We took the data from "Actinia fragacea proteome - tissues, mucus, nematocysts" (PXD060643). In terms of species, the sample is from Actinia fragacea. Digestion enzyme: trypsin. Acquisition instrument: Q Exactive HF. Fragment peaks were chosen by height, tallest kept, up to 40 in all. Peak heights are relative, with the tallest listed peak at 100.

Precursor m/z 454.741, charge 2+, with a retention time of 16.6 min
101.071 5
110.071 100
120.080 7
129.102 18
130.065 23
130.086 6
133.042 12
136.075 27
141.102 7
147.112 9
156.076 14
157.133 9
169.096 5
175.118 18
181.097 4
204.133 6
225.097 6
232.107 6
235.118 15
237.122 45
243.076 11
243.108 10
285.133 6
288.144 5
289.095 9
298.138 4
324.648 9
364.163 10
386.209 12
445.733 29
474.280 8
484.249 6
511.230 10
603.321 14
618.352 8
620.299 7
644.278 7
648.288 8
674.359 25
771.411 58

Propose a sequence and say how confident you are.
HPAEWIR (confidence 98%)

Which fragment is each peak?
imm H 110.071
PA-CO internal 141.102
PA internal 169.096
y1 175.118
b2 235.118
b3-H2O 288.144
PAE internal 298.138
y6(2+) 386.209
prec-H2O(2+) 445.733
y3 474.280
y4 603.321
y5 674.359
y6 771.411

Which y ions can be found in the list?
y1, y3, y4, y5 and y6.

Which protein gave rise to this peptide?
Uncharacterized protein LOC116286609 (LOC116286609, A0A6P8H8E7, Actinia tenebrosa), residues 1237 to 1243 (shared; other genes: 1).